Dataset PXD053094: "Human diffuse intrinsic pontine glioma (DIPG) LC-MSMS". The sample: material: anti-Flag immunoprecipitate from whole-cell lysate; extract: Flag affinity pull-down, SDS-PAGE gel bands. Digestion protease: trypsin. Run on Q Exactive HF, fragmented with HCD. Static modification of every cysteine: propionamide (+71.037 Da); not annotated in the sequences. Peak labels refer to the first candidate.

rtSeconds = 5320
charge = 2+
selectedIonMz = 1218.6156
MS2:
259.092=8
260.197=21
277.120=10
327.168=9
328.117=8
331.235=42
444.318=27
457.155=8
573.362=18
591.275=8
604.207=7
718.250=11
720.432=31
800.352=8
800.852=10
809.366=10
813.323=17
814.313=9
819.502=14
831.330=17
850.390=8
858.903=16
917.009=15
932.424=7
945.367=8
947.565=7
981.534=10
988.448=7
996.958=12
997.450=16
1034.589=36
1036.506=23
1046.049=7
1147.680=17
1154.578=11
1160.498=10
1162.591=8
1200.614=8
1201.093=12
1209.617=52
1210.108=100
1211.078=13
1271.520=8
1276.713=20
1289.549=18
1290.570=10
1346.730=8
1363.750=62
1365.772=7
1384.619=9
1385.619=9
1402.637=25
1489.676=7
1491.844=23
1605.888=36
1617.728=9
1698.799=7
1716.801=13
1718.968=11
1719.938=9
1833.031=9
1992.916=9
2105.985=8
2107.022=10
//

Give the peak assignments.
260.20 y2, 331.24 y3, 444.32 y4, 573.36 y5, 720.43 y6, 819.50 y7, 947.57 y8, 1034.59 y9, 1147.68 y10, 1276.71 y11, 1363.75 y12, 1491.84 y13, 1605.89 y14, 1718.97 y15, 1833.03 y16, 917.01 y16²⁺, 981.53 y17²⁺, 1046.05 y18²⁺, 604.21 b5, 718.25 b6, 831.33 b7, 1160.50 b10, 1289.55 b11, 1402.64 b12, 1489.68 b13, 1617.73 b14, 809.37 b14²⁺, 1716.80 b15, 858.90 b15²⁺, 932.42 b16²⁺, 1992.92 b17, 996.96 b17²⁺, 2105.99 b18, 1346.73 y12-NH3, 328.12 b3-H2O, 457.16 b4-H2O, 813.32 b7-H2O, 814.31 b7-NH3, 1384.62 b12-H2O, 1385.62 b12-NH3, 800.35 b14-H2O²⁺, 800.85 b14-NH3²⁺, 1698.80 b15-H2O, 850.39 b15-NH3²⁺, 988.45 b17-NH3²⁺, 1209.62 p-H2O²⁺, 1210.11 p-NH3²⁺, 259.09 internal EE, 277.12 internal FE

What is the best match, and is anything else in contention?
ESEEENLNKSEISQVFEIALK
Reliability: confident, 99%

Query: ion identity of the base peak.
Ion p-NH3²⁺ is the peak at m/z 1210.108: the whole peptide after loss of ammonia.